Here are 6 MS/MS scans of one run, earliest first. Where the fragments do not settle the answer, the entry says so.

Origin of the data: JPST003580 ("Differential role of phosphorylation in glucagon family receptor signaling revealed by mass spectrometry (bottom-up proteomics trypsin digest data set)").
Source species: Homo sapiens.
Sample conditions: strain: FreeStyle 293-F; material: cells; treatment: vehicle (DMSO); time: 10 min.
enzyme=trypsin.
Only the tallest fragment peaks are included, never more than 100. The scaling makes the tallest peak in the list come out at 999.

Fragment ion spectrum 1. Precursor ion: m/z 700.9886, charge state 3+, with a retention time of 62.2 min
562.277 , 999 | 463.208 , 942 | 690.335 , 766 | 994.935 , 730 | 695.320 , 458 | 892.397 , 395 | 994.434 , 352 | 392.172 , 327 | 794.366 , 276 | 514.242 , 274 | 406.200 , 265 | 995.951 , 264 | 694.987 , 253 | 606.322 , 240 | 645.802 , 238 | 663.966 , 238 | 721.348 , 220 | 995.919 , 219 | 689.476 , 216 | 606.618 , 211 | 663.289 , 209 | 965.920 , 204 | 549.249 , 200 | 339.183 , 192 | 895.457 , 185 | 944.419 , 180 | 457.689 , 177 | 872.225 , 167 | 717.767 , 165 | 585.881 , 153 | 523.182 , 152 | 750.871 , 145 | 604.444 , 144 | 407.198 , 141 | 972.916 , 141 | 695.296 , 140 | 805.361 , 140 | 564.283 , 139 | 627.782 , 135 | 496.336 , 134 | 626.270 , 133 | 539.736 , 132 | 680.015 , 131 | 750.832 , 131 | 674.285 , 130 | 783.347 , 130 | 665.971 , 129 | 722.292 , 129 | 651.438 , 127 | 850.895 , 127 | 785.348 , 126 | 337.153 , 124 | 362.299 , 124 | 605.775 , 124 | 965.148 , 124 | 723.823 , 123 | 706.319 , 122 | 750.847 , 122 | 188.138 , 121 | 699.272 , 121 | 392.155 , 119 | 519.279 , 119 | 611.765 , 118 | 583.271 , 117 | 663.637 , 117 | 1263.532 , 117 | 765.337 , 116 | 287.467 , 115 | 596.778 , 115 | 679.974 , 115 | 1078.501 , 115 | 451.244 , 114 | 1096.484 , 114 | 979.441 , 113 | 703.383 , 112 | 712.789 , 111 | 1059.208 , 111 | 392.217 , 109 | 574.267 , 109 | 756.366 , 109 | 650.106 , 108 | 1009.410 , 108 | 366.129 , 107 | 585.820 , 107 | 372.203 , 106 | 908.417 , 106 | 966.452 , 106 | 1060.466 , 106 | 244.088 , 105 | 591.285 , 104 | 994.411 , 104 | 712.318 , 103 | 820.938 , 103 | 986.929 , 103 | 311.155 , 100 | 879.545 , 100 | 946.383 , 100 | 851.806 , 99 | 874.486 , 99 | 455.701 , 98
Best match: no reliable match

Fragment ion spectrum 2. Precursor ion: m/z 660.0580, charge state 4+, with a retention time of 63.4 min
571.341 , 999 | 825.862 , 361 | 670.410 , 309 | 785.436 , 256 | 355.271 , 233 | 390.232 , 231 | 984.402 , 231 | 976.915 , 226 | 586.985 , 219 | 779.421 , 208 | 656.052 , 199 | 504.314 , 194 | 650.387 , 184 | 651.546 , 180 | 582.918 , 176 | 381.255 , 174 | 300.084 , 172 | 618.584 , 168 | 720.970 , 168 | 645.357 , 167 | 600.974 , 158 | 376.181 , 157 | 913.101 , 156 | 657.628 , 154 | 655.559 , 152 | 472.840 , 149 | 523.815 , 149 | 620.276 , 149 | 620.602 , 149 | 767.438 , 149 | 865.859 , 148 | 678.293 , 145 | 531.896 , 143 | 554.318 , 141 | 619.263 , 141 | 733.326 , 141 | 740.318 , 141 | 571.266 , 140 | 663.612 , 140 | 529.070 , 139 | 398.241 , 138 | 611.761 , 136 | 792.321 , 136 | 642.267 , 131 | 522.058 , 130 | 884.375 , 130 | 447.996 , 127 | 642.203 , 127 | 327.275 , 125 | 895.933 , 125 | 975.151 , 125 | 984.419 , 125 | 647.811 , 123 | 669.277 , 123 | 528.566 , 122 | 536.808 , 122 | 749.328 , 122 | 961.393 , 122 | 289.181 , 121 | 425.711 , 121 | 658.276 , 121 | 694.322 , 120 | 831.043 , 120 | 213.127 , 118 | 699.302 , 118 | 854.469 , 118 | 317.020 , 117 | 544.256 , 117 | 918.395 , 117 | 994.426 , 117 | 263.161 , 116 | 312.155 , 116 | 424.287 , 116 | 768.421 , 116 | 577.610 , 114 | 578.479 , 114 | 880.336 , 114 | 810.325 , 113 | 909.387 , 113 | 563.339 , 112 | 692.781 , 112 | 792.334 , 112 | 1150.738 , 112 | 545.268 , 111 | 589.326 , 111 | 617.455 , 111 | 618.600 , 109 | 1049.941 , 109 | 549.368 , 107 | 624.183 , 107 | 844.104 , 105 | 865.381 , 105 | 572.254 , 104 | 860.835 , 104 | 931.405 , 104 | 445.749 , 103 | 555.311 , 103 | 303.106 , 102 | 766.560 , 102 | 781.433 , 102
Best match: KLISEVDSDGDGEISFQEFLTAAK and a calcium ion in place of two protons (+37.947 Da), position not fixed by the fragments (0.40); alternatively something else (0.60)
Annotation: {"y3": 289.181, "a3": 327.275, "b3": 355.271, "y4": 390.232, "b4-H2O": 424.287, "b5-NH3": 554.318, "b5": 571.341, "y6": 650.387, "parent-H2O^4": 655.559, "b6": 670.410, "b14-NH3^2": 740.318, "b7-H2O": 767.438, "b7-NH3": 768.421, "y7": 779.421, "b7": 785.436, "b15^2": 792.334, "y15^2": 825.862, "b8-H2O": 854.469, "b16^2": 865.859, "y17-NH3^2": 918.395, "y18^2": 984.419, "b18^2": 994.426}

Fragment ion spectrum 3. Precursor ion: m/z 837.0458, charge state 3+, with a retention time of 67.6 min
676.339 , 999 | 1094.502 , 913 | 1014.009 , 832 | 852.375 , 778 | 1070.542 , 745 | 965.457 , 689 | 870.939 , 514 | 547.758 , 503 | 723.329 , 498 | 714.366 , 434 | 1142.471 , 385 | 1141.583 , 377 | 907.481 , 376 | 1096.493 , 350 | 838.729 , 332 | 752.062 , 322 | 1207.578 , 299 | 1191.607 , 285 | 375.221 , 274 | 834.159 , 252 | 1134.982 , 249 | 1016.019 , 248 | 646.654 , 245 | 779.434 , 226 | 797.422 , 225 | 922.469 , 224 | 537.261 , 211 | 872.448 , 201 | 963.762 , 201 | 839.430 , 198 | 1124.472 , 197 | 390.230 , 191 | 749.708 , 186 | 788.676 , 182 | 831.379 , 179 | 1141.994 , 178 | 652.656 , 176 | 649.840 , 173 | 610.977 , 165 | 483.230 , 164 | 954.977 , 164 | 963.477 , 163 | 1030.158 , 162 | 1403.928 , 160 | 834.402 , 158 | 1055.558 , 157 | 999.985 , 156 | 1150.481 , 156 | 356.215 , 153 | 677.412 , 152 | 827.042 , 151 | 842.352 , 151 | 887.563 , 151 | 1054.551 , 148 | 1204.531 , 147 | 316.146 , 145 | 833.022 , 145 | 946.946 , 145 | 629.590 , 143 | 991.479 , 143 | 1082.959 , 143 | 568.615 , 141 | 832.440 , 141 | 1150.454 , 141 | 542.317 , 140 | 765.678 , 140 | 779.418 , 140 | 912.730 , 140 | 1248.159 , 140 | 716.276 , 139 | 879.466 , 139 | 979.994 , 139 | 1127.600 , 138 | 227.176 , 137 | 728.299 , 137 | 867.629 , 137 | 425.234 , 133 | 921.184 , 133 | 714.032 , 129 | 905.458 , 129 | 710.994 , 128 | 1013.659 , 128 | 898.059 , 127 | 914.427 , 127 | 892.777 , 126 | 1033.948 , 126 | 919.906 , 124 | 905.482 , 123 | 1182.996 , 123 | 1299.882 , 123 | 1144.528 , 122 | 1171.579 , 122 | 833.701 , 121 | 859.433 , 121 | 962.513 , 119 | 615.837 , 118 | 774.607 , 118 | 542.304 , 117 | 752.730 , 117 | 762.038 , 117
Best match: LISEVDSDGDGEISFQEFLTAAK with a calcium ion in place of two protons (+37.947 Da); the site is not settled (0.40); alternatively something else (0.60)
Annotation: {"b2": 227.176, "y4": 390.230, "b4-H2O": 425.234, "b5": 542.317, "y7": 779.434, "parent-NH3^3": 831.379, "y8": 907.481, "y19^2": 1033.948, "y9": 1054.551, "y9 iso1": 1055.558, "y10": 1141.583, "y21^2": 1141.994}

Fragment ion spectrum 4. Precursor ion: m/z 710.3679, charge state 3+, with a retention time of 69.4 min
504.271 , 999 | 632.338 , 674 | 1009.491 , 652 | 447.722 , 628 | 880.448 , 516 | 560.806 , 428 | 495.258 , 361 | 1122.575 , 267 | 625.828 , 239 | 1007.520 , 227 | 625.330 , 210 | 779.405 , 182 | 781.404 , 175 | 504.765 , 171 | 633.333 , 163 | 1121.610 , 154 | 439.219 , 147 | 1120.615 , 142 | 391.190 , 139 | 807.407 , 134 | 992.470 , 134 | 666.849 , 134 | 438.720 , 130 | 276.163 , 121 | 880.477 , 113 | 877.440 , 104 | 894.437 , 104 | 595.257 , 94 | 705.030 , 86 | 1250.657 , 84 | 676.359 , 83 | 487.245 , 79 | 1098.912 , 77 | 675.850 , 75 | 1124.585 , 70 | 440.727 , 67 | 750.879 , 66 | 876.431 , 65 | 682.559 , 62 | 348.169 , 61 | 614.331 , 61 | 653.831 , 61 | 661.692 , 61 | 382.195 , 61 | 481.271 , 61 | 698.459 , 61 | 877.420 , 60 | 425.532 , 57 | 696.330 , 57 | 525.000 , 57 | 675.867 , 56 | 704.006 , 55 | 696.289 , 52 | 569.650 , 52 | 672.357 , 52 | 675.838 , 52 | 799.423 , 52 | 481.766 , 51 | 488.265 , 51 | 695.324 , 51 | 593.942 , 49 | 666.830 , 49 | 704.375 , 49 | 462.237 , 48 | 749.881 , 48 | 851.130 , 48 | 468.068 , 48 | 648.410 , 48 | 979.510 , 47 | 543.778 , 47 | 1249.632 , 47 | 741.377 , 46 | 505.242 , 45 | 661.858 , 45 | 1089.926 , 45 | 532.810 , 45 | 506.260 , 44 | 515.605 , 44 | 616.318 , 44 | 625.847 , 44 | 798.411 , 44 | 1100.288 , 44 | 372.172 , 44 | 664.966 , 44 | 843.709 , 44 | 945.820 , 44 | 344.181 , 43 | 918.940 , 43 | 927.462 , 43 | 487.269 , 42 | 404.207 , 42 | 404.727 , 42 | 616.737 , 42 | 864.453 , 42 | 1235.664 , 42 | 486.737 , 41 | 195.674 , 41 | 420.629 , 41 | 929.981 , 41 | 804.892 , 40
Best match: H[Carbamidomethyl]REDVLSLLETFQLDTR (0.40); alternatively [Carbamidomethyl]-HREDVLSLLETFQLDTR (0.10); alternatively HRE[Carbamidomethyl]DVLSLLETFQLDTR (0.10); alternatively HRED[Carbamidomethyl]VLSLLETFQLDTR (0.05); alternatively something else (0.35)
The peaks do not settle the modification site.
Annotation (best match): {"y2": 276.163, "LET internal": 344.181, "y3": 391.190, "b6^2": 404.207, "b7-H2O^2": 438.720, "b7-NH3^2": 439.219, "y7^2": 440.727, "b7^2": 447.722, "y4-NH3": 487.245, "b8-H2O^2": 495.258, "y4": 504.271, "y8^2": 505.242, "b9^2": 560.806, "b4": 595.257, "y5-H2O": 614.331, "b10-H2O^2": 616.318, "b10^2": 625.330, "b10^2 iso1": 625.828, "y5": 632.338, "y11^2": 661.858, "b11-H2O^2": 666.849, "b11^2": 675.850, "parent-H2O^3": 704.375, "y6": 779.405, "b13-NH3^2": 804.892, "b6": 807.407, "b7-H2O": 876.431, "b7-NH3": 877.420, "y7": 880.448, "b7": 894.437, "b15-NH3^2": 918.940, "b15^2": 927.462, "y8-NH3": 992.470, "b8": 1007.520, "y8": 1009.491, "b9": 1120.615, "b9 iso1": 1121.610, "y9": 1122.575, "y10": 1235.664, "b10": 1249.632}

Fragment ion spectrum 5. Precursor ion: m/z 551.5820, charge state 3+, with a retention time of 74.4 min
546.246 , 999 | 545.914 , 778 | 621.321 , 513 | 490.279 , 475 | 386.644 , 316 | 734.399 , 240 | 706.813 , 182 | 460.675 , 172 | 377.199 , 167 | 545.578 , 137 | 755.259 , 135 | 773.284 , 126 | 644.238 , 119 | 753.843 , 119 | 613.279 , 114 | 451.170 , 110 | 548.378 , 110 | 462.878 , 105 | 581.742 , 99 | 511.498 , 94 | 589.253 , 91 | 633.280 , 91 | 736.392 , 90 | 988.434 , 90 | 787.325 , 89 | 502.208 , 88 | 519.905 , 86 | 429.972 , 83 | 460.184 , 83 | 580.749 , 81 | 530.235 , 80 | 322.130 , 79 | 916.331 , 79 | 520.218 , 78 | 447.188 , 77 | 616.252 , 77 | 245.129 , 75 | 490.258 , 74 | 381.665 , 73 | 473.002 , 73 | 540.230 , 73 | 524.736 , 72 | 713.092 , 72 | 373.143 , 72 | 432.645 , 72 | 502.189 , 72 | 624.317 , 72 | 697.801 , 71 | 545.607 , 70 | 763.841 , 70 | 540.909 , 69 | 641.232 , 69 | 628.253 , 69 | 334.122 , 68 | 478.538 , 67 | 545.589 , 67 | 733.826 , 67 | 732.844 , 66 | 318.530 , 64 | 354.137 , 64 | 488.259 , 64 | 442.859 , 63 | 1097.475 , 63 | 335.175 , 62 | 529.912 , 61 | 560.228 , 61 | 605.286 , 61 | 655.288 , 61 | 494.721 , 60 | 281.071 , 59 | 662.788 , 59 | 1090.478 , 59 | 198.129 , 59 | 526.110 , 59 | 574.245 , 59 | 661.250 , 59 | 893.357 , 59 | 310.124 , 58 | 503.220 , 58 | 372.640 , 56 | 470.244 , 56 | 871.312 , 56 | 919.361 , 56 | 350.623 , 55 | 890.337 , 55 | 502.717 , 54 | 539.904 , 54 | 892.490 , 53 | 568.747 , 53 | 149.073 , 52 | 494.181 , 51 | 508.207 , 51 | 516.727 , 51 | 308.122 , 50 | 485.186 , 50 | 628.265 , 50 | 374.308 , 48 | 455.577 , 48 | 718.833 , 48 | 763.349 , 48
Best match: none found

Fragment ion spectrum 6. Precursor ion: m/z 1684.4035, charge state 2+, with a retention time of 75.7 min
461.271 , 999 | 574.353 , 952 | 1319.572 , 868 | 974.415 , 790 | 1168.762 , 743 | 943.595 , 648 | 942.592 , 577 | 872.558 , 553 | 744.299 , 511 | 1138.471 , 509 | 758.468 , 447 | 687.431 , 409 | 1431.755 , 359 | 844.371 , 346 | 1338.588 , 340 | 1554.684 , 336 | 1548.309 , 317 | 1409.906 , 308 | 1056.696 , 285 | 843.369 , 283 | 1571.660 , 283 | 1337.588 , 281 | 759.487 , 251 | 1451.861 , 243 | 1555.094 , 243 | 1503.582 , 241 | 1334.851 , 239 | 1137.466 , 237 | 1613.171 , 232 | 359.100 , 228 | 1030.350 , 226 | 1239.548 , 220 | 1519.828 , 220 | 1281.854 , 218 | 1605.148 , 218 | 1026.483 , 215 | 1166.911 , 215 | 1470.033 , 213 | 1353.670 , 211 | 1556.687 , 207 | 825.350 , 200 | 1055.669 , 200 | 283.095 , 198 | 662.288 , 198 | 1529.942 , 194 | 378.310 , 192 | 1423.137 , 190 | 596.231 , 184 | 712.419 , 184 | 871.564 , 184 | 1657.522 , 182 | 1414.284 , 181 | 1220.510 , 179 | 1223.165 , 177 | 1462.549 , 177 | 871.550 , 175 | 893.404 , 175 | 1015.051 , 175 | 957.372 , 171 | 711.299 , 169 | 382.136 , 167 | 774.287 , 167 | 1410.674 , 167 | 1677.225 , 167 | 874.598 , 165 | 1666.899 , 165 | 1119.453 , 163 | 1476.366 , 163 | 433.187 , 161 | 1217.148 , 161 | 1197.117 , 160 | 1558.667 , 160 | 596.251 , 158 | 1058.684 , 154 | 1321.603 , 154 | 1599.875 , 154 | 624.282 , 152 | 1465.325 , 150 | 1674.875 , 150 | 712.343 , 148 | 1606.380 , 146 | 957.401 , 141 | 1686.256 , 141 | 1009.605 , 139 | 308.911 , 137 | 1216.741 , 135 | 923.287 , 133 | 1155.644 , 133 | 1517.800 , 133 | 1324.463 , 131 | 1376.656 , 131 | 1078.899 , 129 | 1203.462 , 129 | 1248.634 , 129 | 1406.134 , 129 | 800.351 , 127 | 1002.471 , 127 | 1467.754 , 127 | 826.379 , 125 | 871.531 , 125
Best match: MYSSFQVMYTVGYSLSLGALLLALAILGGLSK with an M+1 precursor (0.99)
PTMs: none
Formula: C157H252N34O43S2
Backbone bonds with an ion: 16 of 31
Protein match: Glucagon receptor (GCGR, P47871)
Residues: 137-168
Species: Homo sapiens
Annotation: {"b3": 382.136, "y5": 461.271, "y6": 574.353, "y7": 687.431, "b6": 744.299, "y8": 758.468, "b7-H2O": 825.350, "b7": 843.369, "b7 iso1": 844.371, "y9": 871.564, "y10": 942.592, "y10 iso1": 943.595, "b8-NH3": 957.372, "b8": 974.415, "y11": 1055.669, "b9-H2O": 1119.453, "b9": 1137.466, "b9 iso1": 1138.471, "y12": 1168.762, "b10-H2O": 1220.510, "y13": 1281.854, "b11-H2O": 1319.572, "y14-H2O": 1334.851, "b11": 1337.588, "b11 iso1": 1338.588, "y15": 1409.906, "parent-H2O^2": 1674.875}